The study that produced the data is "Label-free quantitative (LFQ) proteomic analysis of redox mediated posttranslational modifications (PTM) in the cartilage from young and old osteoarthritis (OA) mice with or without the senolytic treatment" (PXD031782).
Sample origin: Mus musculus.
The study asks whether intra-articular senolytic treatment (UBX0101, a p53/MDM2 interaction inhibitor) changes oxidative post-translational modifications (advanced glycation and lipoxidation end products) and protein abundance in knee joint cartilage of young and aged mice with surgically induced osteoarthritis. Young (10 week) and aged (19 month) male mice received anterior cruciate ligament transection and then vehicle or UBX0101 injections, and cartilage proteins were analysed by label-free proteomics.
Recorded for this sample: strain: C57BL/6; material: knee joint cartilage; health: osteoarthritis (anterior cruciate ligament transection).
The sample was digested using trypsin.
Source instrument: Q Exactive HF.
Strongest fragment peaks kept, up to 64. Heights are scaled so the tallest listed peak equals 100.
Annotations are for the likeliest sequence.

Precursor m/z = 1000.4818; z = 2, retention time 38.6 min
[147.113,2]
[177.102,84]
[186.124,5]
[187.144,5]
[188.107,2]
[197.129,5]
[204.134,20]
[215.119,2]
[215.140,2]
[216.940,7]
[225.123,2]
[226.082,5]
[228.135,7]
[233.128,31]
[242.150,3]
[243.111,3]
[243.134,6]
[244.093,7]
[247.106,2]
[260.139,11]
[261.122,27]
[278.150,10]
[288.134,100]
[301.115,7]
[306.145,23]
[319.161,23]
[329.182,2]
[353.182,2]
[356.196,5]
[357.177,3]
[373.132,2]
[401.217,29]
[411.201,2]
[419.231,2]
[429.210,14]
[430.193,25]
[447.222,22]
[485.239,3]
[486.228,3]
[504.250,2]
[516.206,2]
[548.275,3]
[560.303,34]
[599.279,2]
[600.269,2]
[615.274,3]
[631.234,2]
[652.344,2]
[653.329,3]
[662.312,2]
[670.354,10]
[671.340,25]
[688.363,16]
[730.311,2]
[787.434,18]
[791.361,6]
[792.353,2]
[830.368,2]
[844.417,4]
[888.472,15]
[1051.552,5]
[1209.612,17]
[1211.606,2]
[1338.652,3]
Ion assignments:
147.113: y1+
204.134: y2+
319.161: y3+
447.222: y4+
560.303: y5+
688.363: y6+
787.434: y7+
888.472: y8+
1051.552: y9+
1209.612: y11+
1338.652: y12+
306.145: b2+
419.231: b3+
548.275: b4+
662.312: b5+
791.361: b6+
186.124: y2-H2O+
429.210: y4-H2O+
430.193: y4-NH3+
670.354: y6-H2O+
671.340: y6-NH3+
288.134: b2-H2O+
401.217: b3-H2O+
830.368: b7-H2O+
177.102: a1+
278.150: a2+
187.144: internal TI-CO
197.129: internal TI-H2O
215.140: internal TI
225.123: internal IE-H2O
226.082: internal EN-H2O
228.135: internal VQ
242.150: internal QI
243.134: internal IE
244.093: internal EN
301.115: internal NEG
329.182: internal TVQ
357.177: internal IEN
485.239: internal QIQD
Best candidate: [Carbamidomethyl]-FTIENEGTYTVQIQDGK - moderate, 70%
Observed mass: 1998.949 Da